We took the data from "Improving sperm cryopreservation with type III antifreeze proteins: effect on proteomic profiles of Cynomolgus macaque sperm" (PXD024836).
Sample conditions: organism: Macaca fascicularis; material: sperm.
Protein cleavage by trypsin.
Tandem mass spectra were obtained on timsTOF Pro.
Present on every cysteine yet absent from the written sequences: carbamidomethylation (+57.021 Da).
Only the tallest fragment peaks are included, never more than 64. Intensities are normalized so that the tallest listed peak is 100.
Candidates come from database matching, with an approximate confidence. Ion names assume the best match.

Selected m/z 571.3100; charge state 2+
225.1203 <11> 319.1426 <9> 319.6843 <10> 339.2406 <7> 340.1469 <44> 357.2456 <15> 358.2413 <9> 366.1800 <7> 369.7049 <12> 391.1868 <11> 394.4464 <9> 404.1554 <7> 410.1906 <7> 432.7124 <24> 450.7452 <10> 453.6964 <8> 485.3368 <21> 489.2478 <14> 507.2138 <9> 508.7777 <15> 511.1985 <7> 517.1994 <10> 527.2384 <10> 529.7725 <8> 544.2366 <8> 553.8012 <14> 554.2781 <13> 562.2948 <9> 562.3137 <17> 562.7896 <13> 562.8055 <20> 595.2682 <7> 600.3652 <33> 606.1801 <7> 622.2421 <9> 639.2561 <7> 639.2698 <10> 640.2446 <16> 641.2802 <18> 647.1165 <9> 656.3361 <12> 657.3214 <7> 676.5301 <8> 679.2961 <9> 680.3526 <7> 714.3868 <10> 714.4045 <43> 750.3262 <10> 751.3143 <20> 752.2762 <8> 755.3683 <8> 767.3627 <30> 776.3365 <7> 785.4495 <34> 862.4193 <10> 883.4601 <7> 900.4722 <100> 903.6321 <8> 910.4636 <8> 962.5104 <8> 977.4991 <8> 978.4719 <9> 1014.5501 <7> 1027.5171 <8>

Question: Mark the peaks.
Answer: 225.1203 [b2-NH3] | 340.1469 [b3-NH3] | 357.2456 [y3] | 432.7124 [b8-H2O++] | 450.7452 [y8++] | 485.3368 [y4] | 489.2478 [b9-H2O++] | 562.3137 [parent-H2O++] | 562.8055 [parent-NH3++] | 600.3652 [y5] | 639.2698 [b6-H2O] | 640.2446 [b6-NH3] | 714.4045 [y6] | 767.3627 [b7-H2O] | 785.4495 [y7] | 883.4601 [y8-NH3] | 900.4722 [y8] | 977.4991 [b9-H2O] | 978.4719 [b9-NH3]

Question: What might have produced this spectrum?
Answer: QLDANDKPLK
Match confidence: 99%

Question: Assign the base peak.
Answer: Peak m/z 900.4722 -> y8: the last 8 residues (DANDKPLK), charge 1+.

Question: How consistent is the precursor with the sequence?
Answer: Since the calculated m/z is 571.3142, the error works out to -7.4 ppm.

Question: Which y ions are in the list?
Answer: y3, y4, y5, y6, y7 and y8.